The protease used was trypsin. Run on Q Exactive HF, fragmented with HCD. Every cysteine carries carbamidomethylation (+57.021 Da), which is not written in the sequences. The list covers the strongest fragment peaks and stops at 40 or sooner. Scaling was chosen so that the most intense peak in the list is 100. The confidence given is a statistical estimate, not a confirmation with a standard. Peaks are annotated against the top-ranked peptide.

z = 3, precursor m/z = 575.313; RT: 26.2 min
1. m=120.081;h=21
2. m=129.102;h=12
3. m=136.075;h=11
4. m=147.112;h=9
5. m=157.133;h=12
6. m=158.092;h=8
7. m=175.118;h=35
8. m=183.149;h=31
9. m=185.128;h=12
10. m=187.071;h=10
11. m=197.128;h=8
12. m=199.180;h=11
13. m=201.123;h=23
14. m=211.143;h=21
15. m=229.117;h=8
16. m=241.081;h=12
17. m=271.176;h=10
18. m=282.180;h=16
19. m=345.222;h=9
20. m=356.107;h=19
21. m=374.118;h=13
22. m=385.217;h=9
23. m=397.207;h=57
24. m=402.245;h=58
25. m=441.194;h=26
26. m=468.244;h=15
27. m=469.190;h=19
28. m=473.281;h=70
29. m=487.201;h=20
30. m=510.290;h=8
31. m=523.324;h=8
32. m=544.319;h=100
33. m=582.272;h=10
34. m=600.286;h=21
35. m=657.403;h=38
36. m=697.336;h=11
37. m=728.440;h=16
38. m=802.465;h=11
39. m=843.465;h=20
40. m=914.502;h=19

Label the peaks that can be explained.
mz,ion
544.319,y6
473.281,y5
402.245,y4
397.207,int. PLAD
657.403,y7
175.118,y1
183.149,int. LP-CO
201.123,int. DI-CO
211.143,int. LP
600.286,b5
843.465,y9
487.201,b4
914.502,y10
356.107,b3-H2O
469.190,b4-H2O
282.180,int. PLA
728.440,y8
468.244,int. PLADA
374.118,b3
157.133,int. LA-CO
241.081,b2-H2O
185.128,int. LA
697.336,b6
187.071,int. AD
582.272,b5-H2O
271.176,y2-NH3
345.222,y3
385.217,y4-NH3
158.092,y1-NH3
229.117,int. DI

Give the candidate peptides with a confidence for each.
EEDILPLADALAAGGIR
Confidence: confident

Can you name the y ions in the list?
y1, y3, y4, y5, y6, y7, y8, y9 and y10.